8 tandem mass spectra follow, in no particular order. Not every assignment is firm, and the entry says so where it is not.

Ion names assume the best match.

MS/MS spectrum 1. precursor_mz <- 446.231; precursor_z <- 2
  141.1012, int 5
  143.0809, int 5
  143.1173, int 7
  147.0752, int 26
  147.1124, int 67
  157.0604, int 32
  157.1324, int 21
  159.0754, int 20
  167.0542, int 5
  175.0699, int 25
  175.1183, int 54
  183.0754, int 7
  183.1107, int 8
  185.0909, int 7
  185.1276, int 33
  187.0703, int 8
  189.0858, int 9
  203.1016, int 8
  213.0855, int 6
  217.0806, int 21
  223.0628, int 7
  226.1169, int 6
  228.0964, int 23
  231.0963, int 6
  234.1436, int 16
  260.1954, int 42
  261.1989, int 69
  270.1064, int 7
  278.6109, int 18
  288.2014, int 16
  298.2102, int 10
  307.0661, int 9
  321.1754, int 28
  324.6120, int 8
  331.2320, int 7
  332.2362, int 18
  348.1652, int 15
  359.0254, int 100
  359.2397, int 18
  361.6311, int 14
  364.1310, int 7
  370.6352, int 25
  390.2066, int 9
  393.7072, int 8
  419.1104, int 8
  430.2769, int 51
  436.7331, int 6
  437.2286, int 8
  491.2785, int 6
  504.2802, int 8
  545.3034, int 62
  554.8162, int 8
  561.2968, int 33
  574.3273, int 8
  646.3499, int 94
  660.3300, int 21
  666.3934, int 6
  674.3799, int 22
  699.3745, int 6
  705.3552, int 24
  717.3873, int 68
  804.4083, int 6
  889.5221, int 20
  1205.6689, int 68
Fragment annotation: [(175.12, "y1 +R"), (288.20, "y2 +I"), (359.24, "y3 +A"), (430.28, "y4 +A"), (545.30, "y5 +D"), (646.35, "y6 +T"), (717.39, "y7 +A"), (804.41, "y8 +S"), (175.07, "b2 +SS"), (699.37, "y7-H2O"), (393.71, "y8-H2O^2+"), (157.06, "b2-H2O"), (228.10, "b3-H2O"), (147.08, "a2"), (437.23, "precursor-H2O^2+")]
What it could be:
* SSATDAAIR 0.99
Modifications: none
Elemental formula: C35H62N12O15
Protein: Transducin beta-like protein 3 (TBL3, Q12788)
Taxon: Homo sapiens
Observed mass: 890.447 Da
Specificity: one end was not made by the enzyme

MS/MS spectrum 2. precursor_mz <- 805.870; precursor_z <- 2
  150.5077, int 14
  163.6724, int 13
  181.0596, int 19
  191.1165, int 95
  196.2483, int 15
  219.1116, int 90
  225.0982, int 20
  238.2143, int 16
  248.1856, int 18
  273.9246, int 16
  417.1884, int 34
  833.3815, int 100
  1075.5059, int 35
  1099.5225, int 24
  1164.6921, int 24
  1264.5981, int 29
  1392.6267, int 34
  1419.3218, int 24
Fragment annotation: [(417.19, "y3 +HNF"), (833.38, "y7"), (1075.51, "y9 +EI"), (1392.63, "y12 +EST"), (219.11, "b2 +FA"), (191.12, "a2"), (225.10, "int(SH)")]
What it could be:
* FAESTEISELSHNF 0.85
* something unlisted 0.15
Modifications: none
Elemental formula: C71H103N17O26
Protein: Thioredoxin domain-containing protein 12 (TXNDC12, O95881)
Taxon: Homo sapiens
Observed mass: 1609.725 Da
Specificity: one end was not made by the enzyme

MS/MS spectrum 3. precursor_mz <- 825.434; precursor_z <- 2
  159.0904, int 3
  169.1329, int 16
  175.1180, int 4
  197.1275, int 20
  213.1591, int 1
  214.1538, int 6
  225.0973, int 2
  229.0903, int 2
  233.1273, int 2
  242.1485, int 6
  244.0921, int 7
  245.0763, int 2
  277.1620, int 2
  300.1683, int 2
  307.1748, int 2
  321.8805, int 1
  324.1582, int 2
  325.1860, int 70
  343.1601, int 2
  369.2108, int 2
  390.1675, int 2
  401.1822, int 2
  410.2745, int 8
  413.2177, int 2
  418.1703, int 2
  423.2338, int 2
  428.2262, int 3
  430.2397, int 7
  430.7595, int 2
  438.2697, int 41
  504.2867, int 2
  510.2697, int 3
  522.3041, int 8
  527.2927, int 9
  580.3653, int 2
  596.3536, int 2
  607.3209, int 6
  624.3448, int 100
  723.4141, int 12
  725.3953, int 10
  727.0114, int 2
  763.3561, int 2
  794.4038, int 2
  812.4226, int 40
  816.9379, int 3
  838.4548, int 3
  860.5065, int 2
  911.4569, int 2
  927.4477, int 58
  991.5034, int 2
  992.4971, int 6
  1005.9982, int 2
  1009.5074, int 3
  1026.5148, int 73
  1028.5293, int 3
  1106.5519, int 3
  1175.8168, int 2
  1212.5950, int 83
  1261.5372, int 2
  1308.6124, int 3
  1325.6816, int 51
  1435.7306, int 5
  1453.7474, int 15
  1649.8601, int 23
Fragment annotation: [(175.12, "y1 +R"), (430.24, "y4 +PGT"), (527.29, "y5 +P"), (725.40, "y7 +TP"), (812.42, "y8 +S"), (927.45, "y9 +D"), (1212.60, "y11 +WV"), (1325.68, "y12 +L"), (1453.75, "y13 +Q"), (197.13, "b2 +PV"), (325.19, "b3 +Q"), (438.27, "b4 +L"), (624.34, "b5 +W"), (723.41, "b6 +V"), (1026.51, "b9 +DST"), (413.22, "y4-NH3"), (510.27, "y5-NH3"), (794.40, "y8-H2O"), (1435.73, "y13-H2O"), (307.17, "b3-H2O"), (607.32, "b5-NH3"), (1009.51, "b9-NH3"), (1106.55, "b10-NH3"), (169.13, "a2"), (410.27, "a4"), (596.35, "a5"), (1649.86, "precursor"), (214.15, "int(QL-CO)"), (242.15, "int(QL)"), (300.17, "int(LW)"), (401.18, "int(WVD)"), (428.23, "int(QLW)"), (159.09, "imm W")]
What it could be:
* PVQLWVDSTPPPGTR 0.99
Modifications: none
Elemental formula: C75H116N20O22
Protein: Cellular tumor antigen p53 (TP53, P04637)
Taxon: Homo sapiens
Observed mass: 1648.853 Da
Specificity: one end was not made by the enzyme

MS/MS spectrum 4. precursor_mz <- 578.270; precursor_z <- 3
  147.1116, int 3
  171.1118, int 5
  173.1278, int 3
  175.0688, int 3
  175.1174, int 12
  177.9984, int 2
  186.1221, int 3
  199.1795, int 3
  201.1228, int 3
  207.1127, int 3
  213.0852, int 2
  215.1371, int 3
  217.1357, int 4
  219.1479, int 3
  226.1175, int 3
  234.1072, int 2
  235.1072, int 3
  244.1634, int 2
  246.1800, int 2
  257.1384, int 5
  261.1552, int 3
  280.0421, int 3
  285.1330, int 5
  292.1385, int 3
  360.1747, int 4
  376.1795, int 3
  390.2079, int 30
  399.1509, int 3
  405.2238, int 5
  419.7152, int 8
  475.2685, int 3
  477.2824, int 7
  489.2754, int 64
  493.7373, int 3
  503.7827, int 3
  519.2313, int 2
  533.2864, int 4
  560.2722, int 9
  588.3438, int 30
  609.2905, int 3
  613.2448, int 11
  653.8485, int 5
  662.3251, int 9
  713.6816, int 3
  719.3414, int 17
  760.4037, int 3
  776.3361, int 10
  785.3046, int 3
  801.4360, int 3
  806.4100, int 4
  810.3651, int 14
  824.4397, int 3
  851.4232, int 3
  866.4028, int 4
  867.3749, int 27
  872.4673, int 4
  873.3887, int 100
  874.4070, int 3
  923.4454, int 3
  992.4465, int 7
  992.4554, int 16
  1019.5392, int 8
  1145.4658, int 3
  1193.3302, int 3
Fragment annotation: [(175.12, "y1 +R"), (390.21, "y3 +TN"), (489.28, "y4 +V"), (588.34, "y5 +V"), (810.37, "y6 +C[Cysteinyl]"), (867.37, "y7 +G"), (292.14, "b3 +PGH"), (405.22, "b4 +L"), (533.29, "b5 +Q"), (662.33, "b6 +E"), (719.34, "b7 +G"), (360.17, "b7^2+"), (866.40, "b8 +F"), (923.45, "b9 +G"), (1145.47, "b10 +C[Cysteinyl]"), (173.13, "int(VT-CO)"), (201.12, "int(VT)"), (280.04, "int(GC[Cysteinyl])")]
What it could be:
* PGHLQEGFGC[Cysteinyl]VVTNR 0.90
Modifications: cysteinylation on C10
Elemental formula: C72H113N23O23S2
Protein: SERPINE1 mRNA-binding protein 1 (SERBP1, Q8NC51)
Taxon: Homo sapiens
Observed mass: 1731.788 Da

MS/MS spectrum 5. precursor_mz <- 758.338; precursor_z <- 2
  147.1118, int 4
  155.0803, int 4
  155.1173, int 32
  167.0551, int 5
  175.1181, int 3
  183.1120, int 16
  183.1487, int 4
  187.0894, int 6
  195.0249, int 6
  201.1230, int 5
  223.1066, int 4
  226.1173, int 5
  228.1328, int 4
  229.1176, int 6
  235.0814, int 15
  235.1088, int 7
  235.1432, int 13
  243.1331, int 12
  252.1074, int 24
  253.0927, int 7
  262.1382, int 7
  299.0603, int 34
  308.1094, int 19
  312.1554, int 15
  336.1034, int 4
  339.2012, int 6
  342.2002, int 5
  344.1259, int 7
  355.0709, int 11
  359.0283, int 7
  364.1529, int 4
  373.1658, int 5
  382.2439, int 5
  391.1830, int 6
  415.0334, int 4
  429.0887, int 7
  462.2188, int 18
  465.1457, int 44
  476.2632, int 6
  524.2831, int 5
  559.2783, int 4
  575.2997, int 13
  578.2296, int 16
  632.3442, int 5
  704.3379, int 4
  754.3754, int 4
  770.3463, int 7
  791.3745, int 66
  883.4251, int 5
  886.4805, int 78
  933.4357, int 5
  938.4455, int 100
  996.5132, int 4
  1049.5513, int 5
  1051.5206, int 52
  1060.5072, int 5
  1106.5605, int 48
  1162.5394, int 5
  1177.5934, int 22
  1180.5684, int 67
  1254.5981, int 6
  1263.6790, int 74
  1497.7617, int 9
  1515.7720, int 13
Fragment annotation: [(147.11, "y1 +K"), (262.14, "y2 +D"), (391.18, "y3 +E"), (462.22, "y4 +A"), (575.30, "y5 +L"), (704.34, "y6 +E"), (791.37, "y7 +S"), (938.45, "y8 +F"), (1051.52, "y9 +L"), (1180.57, "y10 +E"), (336.10, "b2 +C[Cysteinyl]L"), (465.15, "b3 +E"), (578.23, "b4 +L"), (373.17, "y3-H2O"), (1162.54, "y10-H2O"), (195.02, "a1"), (308.11, "a2"), (235.11, "int(FS)"), (243.13, "int(LE)")]
What it could be:
* C[Cysteinyl]LELFSELAEDK 0.85
* something unlisted 0.15
Modifications: cysteinylation on C1
Elemental formula: C64H102N14O24S2
Protein: Heat shock protein HSP 90-beta (HSP90AB1, P08238)
Taxon: Homo sapiens
Observed mass: 1514.661 Da

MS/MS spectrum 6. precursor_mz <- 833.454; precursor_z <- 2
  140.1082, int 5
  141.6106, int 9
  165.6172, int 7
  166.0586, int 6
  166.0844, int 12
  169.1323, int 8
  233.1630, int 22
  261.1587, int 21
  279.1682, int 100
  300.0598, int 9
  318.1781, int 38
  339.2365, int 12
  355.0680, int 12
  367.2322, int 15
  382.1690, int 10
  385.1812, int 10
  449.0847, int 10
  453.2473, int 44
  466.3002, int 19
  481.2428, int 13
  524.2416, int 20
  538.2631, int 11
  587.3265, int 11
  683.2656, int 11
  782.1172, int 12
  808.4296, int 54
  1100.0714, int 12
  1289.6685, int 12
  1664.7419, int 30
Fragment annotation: [(166.08, "y1 +F"), (279.17, "y2 +L"), (261.16, "b2 +IF"), (318.18, "b3 +G"), (481.24, "b4 +Y"), (233.16, "a2"), (453.25, "a4"), (367.23, "int(PVGI)"), (385.18, "int(VGNN)"), (466.30, "int(PVGIV)")]
What it could be:
* IFGYPVGIVGNNGVLF 0.90
Modifications: none
Elemental formula: C81H120N18O20
Protein: Methylcrotonoyl-CoA carboxylase beta chain, mitochondrial (MCCC2, Q9HCC0)
Taxon: Homo sapiens
Observed mass: 1664.893 Da
Specificity: one end was not made by the enzyme

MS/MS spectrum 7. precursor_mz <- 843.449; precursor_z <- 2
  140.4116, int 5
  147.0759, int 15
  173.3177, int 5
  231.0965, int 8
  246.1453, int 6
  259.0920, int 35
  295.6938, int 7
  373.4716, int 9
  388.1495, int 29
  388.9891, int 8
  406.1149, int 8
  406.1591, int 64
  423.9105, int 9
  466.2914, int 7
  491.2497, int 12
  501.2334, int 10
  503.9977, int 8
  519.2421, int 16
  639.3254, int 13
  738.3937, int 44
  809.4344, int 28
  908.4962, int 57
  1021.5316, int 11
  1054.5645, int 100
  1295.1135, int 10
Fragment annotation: [(147.08, "y1 +Q"), (246.15, "y2 +V"), (1054.56, "y9"), (259.09, "b2 +EE"), (406.16, "b3 +F"), (519.24, "b4 +L"), (388.15, "b3-H2O"), (501.23, "b4-H2O"), (231.10, "a2"), (491.25, "a4"), (639.33, "int(PIYHQ)"), (738.39, "int(PIYHQV)")]
What it could be:
* EEFLIPIYHQVAVQ 0.90
Modifications: none
Elemental formula: C80H120N18O22
Protein: Acetyl-CoA carboxylase 1 (ACACA, Q13085)
Taxon: Homo sapiens
Observed mass: 1684.883 Da
Specificity: one end was not made by the enzyme

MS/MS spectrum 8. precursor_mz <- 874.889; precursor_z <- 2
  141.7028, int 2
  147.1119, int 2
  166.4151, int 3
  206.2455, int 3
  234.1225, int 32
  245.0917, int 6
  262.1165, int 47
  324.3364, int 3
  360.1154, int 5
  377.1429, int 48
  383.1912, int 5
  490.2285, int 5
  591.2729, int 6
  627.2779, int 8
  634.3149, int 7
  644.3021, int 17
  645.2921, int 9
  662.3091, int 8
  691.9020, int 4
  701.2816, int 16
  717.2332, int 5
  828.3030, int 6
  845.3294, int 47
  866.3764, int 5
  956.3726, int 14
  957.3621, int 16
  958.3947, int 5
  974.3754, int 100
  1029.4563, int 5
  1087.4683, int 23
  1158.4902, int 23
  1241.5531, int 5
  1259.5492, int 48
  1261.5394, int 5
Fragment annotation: [(147.11, "y1 +K"), (974.38, "y6"), (1087.47, "y7 +I"), (1158.49, "y8 +A"), (1259.55, "y9 +T"), (262.12, "b2 +NF"), (377.14, "b3 +D"), (490.23, "b4 +L"), (591.27, "b5 +T"), (662.31, "b6 +A"), (245.09, "b2-NH3"), (360.12, "b3-NH3"), (644.30, "b6-H2O"), (234.12, "a2"), (634.31, "a6"), (866.38, "precursor-NH3^2+")]
What it could be:
* NFDLTAIPC[Glutathione]ANHK 0.80
* something unlisted 0.20
Observed mass: 1747.763 Da

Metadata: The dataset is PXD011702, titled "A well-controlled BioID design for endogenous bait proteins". The sample under study is from Homo sapiens. Enzyme used for proteolysis: trypsin. Data acquired on Q Exactive. Note that fragments of known charge are reported as if singly charged.